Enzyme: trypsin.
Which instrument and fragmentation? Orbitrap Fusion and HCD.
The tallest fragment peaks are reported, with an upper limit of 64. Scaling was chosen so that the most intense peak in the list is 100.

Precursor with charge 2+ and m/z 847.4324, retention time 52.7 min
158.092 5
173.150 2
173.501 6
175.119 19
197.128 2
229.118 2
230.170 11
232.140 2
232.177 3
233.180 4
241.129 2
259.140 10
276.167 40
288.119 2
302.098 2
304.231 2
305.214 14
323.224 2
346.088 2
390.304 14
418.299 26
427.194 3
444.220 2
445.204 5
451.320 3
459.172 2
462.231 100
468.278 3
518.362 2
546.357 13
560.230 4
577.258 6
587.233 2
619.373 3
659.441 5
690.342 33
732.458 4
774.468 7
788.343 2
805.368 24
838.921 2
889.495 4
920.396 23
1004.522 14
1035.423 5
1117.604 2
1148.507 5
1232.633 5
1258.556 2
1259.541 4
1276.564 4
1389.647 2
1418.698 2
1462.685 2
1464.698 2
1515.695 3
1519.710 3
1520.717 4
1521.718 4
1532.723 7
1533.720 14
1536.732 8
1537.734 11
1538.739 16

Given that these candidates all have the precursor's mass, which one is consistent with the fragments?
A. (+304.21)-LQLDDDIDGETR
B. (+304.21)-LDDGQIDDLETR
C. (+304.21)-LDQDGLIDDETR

Option A: (+304.21)-LQLDDDIDGETR. The matched b and y ions number 19 for A, 5 for B and 5 for C.

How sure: 99%
Fragment matches: 158.092 [y1-NH3]; 175.119 [y1]; 229.118 [int LD]; 259.140 [y2-NH3]; 276.167 [y2]; 288.119 [int GET]; 302.098 [int DGE]; 305.214 [tag ion]; 346.088 [int DDD]; 390.304 [a1]; 418.299 [b1]; 444.220 [y4-H2O]; 445.204 [y4-NH3]; 459.172 [int LDDD]; 462.231 [y4]; 518.362 [a2]; 546.357 [b2]; 560.230 [y5-NH3]; 577.258 [y5]; 659.441 [b3]; 690.342 [y6]; 774.468 [b4]; 788.343 [y7-NH3]; 805.368 [y7]; 838.921 [precursor-NH3 2+]; 889.495 [b5]; 920.396 [y8]; 1004.522 [b6]; 1035.423 [y9]; 1117.604 [b7]; 1148.507 [y10]; 1232.633 [b8]; 1258.556 [y11-H2O]; 1259.541 [y11-NH3]; 1276.564 [y11]; 1418.698 [b10]